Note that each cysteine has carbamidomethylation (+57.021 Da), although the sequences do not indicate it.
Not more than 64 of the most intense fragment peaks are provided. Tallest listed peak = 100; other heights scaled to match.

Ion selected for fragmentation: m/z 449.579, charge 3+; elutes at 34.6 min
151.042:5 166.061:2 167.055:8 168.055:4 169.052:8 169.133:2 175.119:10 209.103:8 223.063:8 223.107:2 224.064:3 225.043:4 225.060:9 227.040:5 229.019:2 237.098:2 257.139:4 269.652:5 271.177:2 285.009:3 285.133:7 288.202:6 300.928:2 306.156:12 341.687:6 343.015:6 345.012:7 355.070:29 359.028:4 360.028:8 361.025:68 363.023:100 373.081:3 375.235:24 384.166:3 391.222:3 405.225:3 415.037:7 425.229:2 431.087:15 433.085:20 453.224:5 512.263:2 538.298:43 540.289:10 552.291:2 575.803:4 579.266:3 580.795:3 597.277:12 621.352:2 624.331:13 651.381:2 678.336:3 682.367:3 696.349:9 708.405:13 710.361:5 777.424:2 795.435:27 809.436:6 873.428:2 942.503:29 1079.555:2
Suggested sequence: VPAHFSGIYSLR
Confidence: high
Modified residues: none | Molecular formula: C63H95N17O16 | Monoisotopic mass: 1345.7143 Da | Share of listed intensity explained: 39% | Cleavages seen: 11 of 11
Peak assignments:
y4	538.298
y8	942.503
y7	795.435
y3	375.235
y11(2+)	624.331
y6	708.405
int(PAHFSG)	597.277
int(PAH)	306.156
y9(2+)	540.289
y1	175.119
b7	696.349
b8	809.436
y2	288.202
int(PAHF)	453.224
y4(2+)	269.652
y10(2+)	575.803
b7-H2O	678.336
b4	405.225
y7-H2O	777.424
y5	651.381
y9	1079.555
a2	169.133
y2-NH3	271.177
b5	552.291

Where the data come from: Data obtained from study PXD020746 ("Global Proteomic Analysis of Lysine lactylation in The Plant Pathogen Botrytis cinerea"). Proteome-wide survey of lysine lactylation in the necrotrophic plant pathogen Botrytis cinerea. Mycelial proteins from a pooled set of cultures were digested, lactylated peptides were enriched with a pan anti-lactyllysine antibody and identified by LC-MS/MS; there is no comparison between conditions. The protease here was trypsin. Tandem mass spectra were obtained on Q Exactive HF by means of HCD fragmentation.